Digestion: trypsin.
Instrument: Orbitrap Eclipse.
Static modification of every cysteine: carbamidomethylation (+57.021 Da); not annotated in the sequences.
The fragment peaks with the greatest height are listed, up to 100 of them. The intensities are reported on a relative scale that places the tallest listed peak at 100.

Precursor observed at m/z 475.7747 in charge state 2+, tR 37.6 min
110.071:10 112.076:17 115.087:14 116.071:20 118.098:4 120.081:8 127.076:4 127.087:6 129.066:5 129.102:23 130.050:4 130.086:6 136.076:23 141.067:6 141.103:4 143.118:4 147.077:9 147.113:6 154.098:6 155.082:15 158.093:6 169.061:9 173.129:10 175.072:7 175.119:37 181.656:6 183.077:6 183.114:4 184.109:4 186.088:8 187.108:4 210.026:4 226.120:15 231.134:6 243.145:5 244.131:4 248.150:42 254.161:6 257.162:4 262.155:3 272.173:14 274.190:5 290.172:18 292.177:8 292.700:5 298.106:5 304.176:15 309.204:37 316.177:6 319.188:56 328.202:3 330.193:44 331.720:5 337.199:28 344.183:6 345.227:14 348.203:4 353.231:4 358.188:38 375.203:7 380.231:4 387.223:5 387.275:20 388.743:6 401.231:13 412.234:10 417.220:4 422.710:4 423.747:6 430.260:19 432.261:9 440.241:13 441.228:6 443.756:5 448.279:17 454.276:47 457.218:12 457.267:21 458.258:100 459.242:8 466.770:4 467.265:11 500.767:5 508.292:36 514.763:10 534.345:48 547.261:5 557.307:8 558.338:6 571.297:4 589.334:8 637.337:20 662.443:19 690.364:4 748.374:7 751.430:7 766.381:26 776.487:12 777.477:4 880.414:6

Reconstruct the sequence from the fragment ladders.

The precursor ion (m/z 475.7747, charge 2+) has a neutral mass of 949.535 Da.

y series, read from the C-terminus, starting from water plus a proton (19.018):
y1 175.119: +156.101 = R
y2 274.190: +99.071 = V
y3 387.275: +113.085 = L/I
y4 534.345: +147.070 = F
y5 662.443: +128.098 = K
y6 776.487: +114.044 = N
Last y ion to whole peptide (MH+): 174.06 = a gap consistent with S + S

b ions, from the N-terminus, starting at a proton (1.007):
b2 175.072: +174.065 = a gap consistent with S + S
b4 417.220: +242.148 = a gap (could be K + N, in either order)

Putting the steps together: [174.065]NKFLVR. This is not a full sequence. I and L are not distinguished.

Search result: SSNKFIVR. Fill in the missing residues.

174.065 = SS (calculated 174.064)
The peptide's calculated mass is 949.535 Da.

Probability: 99%
Fragment matches: Imm-F = 120.081, a2 = 147.077, y1-NH3 = 158.093, b2 = 175.072, y1 = 175.119, y2-NH3 = 257.162, y2 = 274.190, y5(2+) = 331.720, y6-NH3(2+) = 380.231, y3 = 387.275, y6(2+) = 388.743, b4 = 417.220, y7-NH3(2+) = 423.747, y7(2+) = 432.261, precursor-H2O(2+) = 466.770, precursor-NH3(2+) = 467.265, y4 = 534.345, b5-NH3 = 547.261, y5 = 662.443, y6 = 776.487